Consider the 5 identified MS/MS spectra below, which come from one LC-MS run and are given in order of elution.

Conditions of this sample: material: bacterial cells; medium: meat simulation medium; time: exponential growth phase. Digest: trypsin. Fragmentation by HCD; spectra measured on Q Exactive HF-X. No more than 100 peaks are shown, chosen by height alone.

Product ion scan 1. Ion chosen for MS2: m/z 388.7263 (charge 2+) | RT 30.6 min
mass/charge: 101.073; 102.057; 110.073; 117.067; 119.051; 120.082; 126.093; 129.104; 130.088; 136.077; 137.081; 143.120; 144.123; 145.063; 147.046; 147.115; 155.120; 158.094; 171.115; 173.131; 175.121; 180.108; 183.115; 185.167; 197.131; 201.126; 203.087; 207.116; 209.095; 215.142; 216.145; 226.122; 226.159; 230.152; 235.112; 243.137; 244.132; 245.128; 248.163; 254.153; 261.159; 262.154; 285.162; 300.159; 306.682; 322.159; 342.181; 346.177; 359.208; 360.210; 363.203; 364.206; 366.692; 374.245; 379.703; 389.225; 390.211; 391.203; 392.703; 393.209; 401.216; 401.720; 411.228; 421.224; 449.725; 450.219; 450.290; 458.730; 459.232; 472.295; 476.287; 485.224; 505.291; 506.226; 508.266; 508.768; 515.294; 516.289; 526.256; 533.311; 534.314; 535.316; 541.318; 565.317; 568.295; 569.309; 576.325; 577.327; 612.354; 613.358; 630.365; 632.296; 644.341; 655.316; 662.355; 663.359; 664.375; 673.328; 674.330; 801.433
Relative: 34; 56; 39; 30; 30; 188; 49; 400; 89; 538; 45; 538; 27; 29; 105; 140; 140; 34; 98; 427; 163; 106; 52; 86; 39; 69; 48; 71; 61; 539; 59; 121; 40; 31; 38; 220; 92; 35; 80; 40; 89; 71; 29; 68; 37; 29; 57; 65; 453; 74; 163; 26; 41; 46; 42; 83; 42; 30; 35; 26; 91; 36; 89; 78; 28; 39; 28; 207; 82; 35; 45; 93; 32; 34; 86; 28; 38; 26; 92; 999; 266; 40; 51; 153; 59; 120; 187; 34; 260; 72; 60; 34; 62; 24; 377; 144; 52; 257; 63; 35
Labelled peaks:
| m/z | ion |
|---|---|
| 102.057 | imm(E) |
| 158.094 | y1-NH3 |
| 175.121 | y1 |
| 215.142 | a2 |
| 216.145 | a2 isotope |
| 243.137 | b2 |
| 245.128 | y2-NH3 |
| 262.154 | y2 |
| 300.159 | b3 |
| 346.177 | y3-NH3 |
| 363.203 | y3 |
| 364.206 | y3 isotope |
| 476.287 | y4 |
| 516.289 | y5-NH3 |
| 533.311 | y5 |
| 534.314 | y5 isotope |
| 535.316 | y5 2nd isotope |
| 644.341 | y6-H2O |
| 662.355 | y6 |
| 663.359 | y6 isotope |
Sequence: LEGITSR as its M+1 isotope (0.90)

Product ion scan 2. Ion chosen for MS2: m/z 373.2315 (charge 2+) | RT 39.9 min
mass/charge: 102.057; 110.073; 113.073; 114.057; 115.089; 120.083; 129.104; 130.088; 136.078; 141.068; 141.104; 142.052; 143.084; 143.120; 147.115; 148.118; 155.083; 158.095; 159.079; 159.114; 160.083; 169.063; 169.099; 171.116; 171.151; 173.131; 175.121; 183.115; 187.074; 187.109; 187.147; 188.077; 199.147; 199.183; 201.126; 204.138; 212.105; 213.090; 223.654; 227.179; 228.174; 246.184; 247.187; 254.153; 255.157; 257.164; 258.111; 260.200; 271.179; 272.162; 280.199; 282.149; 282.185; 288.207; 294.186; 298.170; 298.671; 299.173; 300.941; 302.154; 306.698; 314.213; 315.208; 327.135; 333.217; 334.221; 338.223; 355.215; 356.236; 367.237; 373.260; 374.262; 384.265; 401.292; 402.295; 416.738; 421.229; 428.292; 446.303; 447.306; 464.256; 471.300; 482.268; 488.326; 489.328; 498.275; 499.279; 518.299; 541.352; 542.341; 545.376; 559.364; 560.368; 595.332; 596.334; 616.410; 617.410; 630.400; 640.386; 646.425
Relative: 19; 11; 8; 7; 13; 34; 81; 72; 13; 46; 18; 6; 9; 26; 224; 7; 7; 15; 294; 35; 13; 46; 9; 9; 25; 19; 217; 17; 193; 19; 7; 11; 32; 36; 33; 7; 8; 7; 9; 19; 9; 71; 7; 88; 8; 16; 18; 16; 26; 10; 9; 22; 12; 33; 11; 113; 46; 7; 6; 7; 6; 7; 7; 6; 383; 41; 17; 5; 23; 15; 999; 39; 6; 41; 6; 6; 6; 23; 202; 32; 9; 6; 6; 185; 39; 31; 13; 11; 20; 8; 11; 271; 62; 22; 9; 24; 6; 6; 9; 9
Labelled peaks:
| m/z | ion |
|---|---|
| 102.057 | a1 |
| 129.104 | y1-H2O |
| 130.088 | y1-NH3 |
| 143.120 | GI-CO internal |
| 147.115 | y1 |
| 148.118 | y1 isotope |
| 159.079 | a2 |
| 159.114 | SV-CO internal |
| 160.083 | a2 isotope |
| 169.063 | b2-H2O |
| 169.099 | SV-H2O internal |
| 171.116 | GI internal |
| 173.131 | LS-CO internal |
| 183.115 | LS-H2O internal |
| 187.074 | b2 |
| 187.109 | SV internal |
| 188.077 | b2 isotope |
| 199.183 | IL-CO internal |
| 201.126 | LS internal |
| 223.654 | y4++ |
| 227.179 | IL internal |
| 228.174 | y2-H2O |
| 246.184 | y2 |
| 247.187 | y2 isotope |
| 272.162 | a3 |
| 280.199 | y5++ |
| 282.149 | b3-H2O |
| 314.213 | ILS internal |
| 315.208 | y3-H2O |
| 333.217 | y3 |
| 334.221 | y3 isotope |
| 428.292 | y4-H2O |
| 446.303 | y4 |
| 447.306 | y4 isotope |
| 482.268 | b5-H2O |
| 616.410 | y6 |
| 617.410 | y6 isotope |
Sequence: EGILSVK (0.99)
Likely co-fragmented peptide: DAASLLR, charge 2, m/z 373.22; its peaks: y1 175.121, b3 258.111, y2 288.207, y3 401.292, y4 488.326, y5 559.364, y6 630.400

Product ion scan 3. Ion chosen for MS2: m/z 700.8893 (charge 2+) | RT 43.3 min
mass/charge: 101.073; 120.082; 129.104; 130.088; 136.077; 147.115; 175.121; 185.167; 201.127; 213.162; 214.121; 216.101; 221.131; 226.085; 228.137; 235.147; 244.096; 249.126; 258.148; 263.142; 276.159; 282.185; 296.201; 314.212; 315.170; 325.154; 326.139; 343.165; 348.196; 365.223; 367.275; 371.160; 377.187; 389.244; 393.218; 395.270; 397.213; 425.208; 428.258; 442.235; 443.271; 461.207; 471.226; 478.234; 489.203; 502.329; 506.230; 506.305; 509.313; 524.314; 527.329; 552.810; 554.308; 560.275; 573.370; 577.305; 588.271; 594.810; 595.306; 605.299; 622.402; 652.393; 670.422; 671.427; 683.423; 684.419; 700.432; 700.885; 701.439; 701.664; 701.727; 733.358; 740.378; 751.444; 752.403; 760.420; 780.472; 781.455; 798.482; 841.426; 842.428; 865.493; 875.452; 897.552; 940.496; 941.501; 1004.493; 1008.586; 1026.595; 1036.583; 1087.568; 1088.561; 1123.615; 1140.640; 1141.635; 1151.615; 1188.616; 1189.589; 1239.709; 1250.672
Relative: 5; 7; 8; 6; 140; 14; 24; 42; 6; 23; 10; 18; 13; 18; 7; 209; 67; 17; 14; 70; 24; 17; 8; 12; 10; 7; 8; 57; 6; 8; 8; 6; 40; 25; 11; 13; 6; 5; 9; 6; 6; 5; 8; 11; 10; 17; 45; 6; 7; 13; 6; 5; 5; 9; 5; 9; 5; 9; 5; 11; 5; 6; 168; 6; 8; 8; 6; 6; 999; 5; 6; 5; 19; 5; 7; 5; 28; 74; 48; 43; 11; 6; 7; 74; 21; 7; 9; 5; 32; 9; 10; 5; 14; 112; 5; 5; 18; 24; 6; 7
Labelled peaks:
| m/z | ion |
|---|---|
| 120.082 | imm(F) |
| 175.121 | y1 |
| 185.167 | a2 |
| 213.162 | b2 |
| 296.201 | b3-H2O |
| 314.212 | b3 |
| 443.271 | b4-H2O |
| 554.308 | y4 |
| 594.810 | y10++ |
| 595.306 | y10++ isotope |
| 700.885 | prec++ |
| 740.378 | y6 |
| 841.426 | y7 |
| 842.428 | y7 isotope |
| 940.496 | y8 |
| 941.501 | y8 isotope |
| 1087.568 | y9 |
| 1188.616 | y10 |
Sequence: LVTFVTGEEHIR (0.90)

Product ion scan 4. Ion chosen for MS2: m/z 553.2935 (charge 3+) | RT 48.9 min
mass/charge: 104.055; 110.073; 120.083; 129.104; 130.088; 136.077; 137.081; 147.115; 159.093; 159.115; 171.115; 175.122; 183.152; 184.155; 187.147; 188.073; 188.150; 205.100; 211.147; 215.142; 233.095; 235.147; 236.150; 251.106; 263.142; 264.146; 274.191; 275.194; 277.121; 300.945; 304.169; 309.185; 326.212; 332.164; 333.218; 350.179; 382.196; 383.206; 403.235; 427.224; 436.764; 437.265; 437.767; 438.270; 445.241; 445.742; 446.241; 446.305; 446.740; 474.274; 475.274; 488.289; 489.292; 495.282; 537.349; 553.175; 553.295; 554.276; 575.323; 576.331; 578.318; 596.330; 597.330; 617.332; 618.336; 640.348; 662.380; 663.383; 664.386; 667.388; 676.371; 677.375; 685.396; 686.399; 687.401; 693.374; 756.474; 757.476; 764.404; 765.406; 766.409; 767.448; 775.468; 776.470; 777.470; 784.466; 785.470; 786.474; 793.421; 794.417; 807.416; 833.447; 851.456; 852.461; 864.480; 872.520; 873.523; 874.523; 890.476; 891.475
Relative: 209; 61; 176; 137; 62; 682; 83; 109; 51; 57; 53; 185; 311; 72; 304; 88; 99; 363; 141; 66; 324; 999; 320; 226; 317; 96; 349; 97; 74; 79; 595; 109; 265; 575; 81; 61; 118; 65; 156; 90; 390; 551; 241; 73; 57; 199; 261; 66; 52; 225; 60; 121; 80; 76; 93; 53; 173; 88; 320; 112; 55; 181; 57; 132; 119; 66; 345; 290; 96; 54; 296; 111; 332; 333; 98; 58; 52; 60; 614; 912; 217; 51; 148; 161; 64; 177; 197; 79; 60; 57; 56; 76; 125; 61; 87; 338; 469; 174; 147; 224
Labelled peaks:
| m/z | ion |
|---|---|
| 104.055 | imm(M) |
| 110.073 | imm(H) |
| 175.122 | y1 |
| 382.196 | b3 |
| 403.235 | y3 |
| 474.274 | y4 |
| 475.274 | y4 isotope |
| 495.282 | b4 |
| 553.295 | prec+++ |
| 575.323 | y5 |
| 576.331 | y5 isotope |
| 578.318 | b5-H2O |
| 596.330 | b5 |
| 597.330 | b5 isotope |
| 676.371 | y6 |
| 677.375 | y6 isotope |
| 807.416 | y7 |
| 833.447 | b8-H2O |
| 851.456 | b8 |
| 852.461 | b8 isotope |
Sequence: MIHLTPSAMTTAIDR (0.90)
Likely co-fragmented peptide: KIAESVGVPLSEISVK, charge 3, m/z 552.66; its peaks: y1 147.115, y3 333.218, y4 446.305, y6 662.380, b7 685.396, y7 775.468, b8 784.466, y8 872.520

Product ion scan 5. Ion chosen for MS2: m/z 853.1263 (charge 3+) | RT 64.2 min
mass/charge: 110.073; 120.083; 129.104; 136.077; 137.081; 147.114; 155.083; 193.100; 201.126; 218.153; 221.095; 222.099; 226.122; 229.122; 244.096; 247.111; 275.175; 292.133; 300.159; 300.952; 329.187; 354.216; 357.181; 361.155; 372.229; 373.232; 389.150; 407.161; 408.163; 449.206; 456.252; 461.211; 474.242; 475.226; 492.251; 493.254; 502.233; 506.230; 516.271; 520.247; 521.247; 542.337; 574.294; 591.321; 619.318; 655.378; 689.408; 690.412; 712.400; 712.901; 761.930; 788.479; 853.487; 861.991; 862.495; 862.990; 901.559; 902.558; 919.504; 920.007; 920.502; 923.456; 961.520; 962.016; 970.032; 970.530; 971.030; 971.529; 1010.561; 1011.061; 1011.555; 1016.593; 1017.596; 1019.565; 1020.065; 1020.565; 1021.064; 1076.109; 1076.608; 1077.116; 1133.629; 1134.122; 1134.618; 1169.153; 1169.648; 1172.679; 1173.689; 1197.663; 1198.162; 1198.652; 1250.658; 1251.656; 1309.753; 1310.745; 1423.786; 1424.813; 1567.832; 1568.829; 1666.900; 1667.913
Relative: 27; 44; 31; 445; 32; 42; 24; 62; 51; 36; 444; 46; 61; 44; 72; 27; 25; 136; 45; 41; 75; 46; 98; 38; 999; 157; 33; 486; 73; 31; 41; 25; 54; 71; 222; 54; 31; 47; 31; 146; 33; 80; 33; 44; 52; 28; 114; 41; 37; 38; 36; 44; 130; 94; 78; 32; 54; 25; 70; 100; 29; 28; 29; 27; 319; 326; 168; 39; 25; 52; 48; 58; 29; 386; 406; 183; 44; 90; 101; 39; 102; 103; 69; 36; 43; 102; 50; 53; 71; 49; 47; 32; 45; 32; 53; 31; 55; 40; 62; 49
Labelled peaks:
| m/z | ion |
|---|---|
| 110.073 | imm(H) |
| 120.083 | imm(F) |
| 129.104 | y1-H2O |
| 136.077 | imm(Y) |
| 137.081 | imm(Y) isotope |
| 147.114 | y1 |
| 155.083 | PG internal |
| 193.100 | a2 |
| 201.126 | y2-NH3 |
| 218.153 | y2 |
| 221.095 | b2 |
| 222.099 | b2 isotope |
| 226.122 | PGA internal |
| 229.122 | DI internal |
| 244.096 | GAD internal |
| 275.175 | y3 |
| 292.133 | b3 |
| 300.159 | ADI internal |
| 354.216 | y4-H2O |
| 357.181 | GADI internal |
| 372.229 | y4 |
| 373.232 | y4 isotope |
| 389.150 | b4-H2O |
| 407.161 | b4 |
| 408.163 | b4 isotope |
| 492.251 | a5 |
| 493.254 | a5 isotope |
| 502.233 | b5-H2O |
| 520.247 | b5 |
| 521.247 | b5 isotope |
| 542.337 | y6 |
| 591.321 | a6 |
| 619.318 | b6 |
| 655.378 | y13++ |
| 689.408 | y7 |
| 690.412 | y7 isotope |
| 712.400 | y14++ |
| 712.901 | y14++ isotope |
| 761.930 | y15++ |
| 788.479 | y8 |
| 861.991 | y17++ |
| 862.495 | y17++ isotope |
| 862.990 | y17++ 2nd isotope |
| 901.559 | y9 |
| 902.558 | y9 isotope |
| 919.504 | y18++ |
| 920.007 | y18++ isotope |
| 920.502 | y18++ 2nd isotope |
| 961.520 | y19-NH3++ |
| 962.016 | y19-NH3++ isotope |
| 970.032 | y19++ |
| 970.530 | y19++ isotope |
| 971.030 | y19++ 2nd isotope |
| 971.529 | y19++ 3rd isotope |
| 1010.561 | y20-H2O++ |
| 1011.061 | y20-NH3++ |
| 1011.555 | y20-NH3++ isotope |
| 1016.593 | y10 |
| 1017.596 | y10 isotope |
| 1019.565 | y20++ |
| 1020.065 | y20++ isotope |
| 1020.565 | y20++ 2nd isotope |
| 1021.064 | y20++ 3rd isotope |
| 1076.109 | y21++ |
| 1076.608 | y21++ isotope |
| 1077.116 | y21++ 2nd isotope |
| 1133.629 | y22++ |
| 1134.122 | y22++ isotope |
| 1134.618 | y22++ 2nd isotope |
| 1169.153 | y23++ |
| 1169.648 | y23++ isotope |
| 1172.679 | y12 |
| 1173.689 | y12 isotope |
| 1197.663 | y24++ |
| 1198.162 | y24++ isotope |
| 1309.753 | y13 |
| 1310.745 | y13 isotope |
| 1423.786 | y14 |
Sequence: YGADIVTDSLVNHGVDLVFGIPGAK (0.99)